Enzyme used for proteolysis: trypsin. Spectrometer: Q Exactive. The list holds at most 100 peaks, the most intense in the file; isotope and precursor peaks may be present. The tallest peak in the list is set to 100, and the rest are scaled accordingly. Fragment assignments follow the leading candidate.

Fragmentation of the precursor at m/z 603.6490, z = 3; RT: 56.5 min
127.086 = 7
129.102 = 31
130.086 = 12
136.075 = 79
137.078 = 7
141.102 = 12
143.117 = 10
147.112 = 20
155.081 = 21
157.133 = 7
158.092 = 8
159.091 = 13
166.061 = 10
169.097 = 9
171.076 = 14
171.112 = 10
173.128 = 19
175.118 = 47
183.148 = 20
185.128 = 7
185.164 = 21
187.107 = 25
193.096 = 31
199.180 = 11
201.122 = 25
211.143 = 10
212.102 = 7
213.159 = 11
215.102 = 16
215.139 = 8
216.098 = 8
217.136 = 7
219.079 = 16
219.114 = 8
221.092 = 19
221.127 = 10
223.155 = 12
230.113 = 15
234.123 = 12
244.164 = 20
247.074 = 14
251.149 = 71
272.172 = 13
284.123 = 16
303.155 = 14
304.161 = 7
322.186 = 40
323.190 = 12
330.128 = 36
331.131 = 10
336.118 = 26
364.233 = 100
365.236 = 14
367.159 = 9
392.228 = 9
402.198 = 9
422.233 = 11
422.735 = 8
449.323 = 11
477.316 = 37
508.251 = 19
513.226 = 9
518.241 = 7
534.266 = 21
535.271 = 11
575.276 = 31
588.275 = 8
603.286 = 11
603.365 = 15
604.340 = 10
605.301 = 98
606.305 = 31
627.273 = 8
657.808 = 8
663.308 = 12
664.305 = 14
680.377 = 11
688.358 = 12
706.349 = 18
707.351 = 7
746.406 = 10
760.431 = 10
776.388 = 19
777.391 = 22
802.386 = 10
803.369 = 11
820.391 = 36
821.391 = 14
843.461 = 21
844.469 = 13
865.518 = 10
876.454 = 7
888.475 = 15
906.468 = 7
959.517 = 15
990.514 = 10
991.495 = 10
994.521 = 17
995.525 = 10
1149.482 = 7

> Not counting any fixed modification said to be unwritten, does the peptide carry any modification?
No modifications to list.

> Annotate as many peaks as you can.
175.118,y1 +R
508.251,y4 +GFE
605.301,y5 +P
303.155,y5^2
706.349,y6 +T
820.391,y7 +N
251.149,b2 +LH
364.233,b3 +L
477.316,b4 +I
760.431,b7 +PGE
158.092,y1-17
588.275,y5-17
802.386,y7-18
803.369,y7-17
657.808,y12-18^2
843.461,b8-18
422.233,b8-18^2
223.155,a2
449.323,a4
284.123,PGE internal
513.226,PGETQ internal
627.273,PGETQN internal
365.236,b3 M+1
422.735,b8-18^2 M+1
606.305,y5 M+1
707.351,y6 M+1
821.391,y7 M+1
844.469,b8-18 M+1

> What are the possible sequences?
LHLIPGETQNTPGFER, probability 0.99

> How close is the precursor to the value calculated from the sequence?
Taking 603.6478 as the calculated m/z, the error equals +1.9 ppm.

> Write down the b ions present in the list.
b2, b3, b4 and b7.

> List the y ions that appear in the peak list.
y1, y4, y5, y6 and y7.

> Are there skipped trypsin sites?
Count: 0.